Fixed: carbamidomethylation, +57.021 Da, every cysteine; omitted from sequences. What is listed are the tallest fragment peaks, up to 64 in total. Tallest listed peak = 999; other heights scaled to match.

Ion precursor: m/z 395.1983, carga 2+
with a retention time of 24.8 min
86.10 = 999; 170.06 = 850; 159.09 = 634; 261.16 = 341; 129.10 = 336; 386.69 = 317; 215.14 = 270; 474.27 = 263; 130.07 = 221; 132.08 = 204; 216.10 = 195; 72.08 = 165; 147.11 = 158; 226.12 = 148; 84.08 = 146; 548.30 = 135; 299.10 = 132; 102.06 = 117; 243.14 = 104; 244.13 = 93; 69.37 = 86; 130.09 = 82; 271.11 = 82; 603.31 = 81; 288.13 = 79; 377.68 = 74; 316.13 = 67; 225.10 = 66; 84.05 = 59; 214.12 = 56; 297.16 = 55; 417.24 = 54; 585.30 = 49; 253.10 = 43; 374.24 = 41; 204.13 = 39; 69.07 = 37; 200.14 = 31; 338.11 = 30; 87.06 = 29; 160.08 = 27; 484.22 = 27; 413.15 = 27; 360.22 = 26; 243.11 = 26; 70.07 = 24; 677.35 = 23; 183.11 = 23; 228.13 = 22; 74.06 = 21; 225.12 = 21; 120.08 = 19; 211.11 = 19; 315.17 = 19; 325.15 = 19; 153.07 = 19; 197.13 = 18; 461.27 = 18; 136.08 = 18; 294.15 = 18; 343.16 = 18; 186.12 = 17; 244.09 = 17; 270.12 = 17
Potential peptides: {"WEGGVNK": "confident"}
Modified residues: none
Chemical formula: C35H52N10O11
Calculated monoisotopic mass: 788.3817 Da
Precursor mass error: +0.4 ppm
Explained intensity: 43%
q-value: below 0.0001
From protein: Phytanoyl-CoA dioxygenase, peroxisomal (Phyh, O35386)
Location: 225-231
Residues whose order the peaks leave open: none
Identified fragments: 159.09 imm. W, 261.16 y2, 129.10 y1-18, 386.69 precursor-17^2+, 474.27 y5, 72.08 imm. V, 147.11 y1, 84.08 imm. K-17, 102.06 imm. E, 244.13 y2-17, 130.09 y1-17, 603.31 y6, 288.13 a2, 316.13 b2, 84.05 imm. E-18, 214.12 int. GGV, 417.24 y4, 585.30 y6-18, 87.06 imm. N, 360.22 y3, 343.16 int. EGGV, 244.09 int. EGG

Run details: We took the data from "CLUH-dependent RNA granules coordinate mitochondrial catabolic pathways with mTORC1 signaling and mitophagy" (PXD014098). Material from Mus musculus was analysed. Experimental condition: material: primary hepatocytes; genotype: liver-specific Cluh knockout. Proteolysis: trypsin. Fragmentation: HCD; instrument: Q Exactive.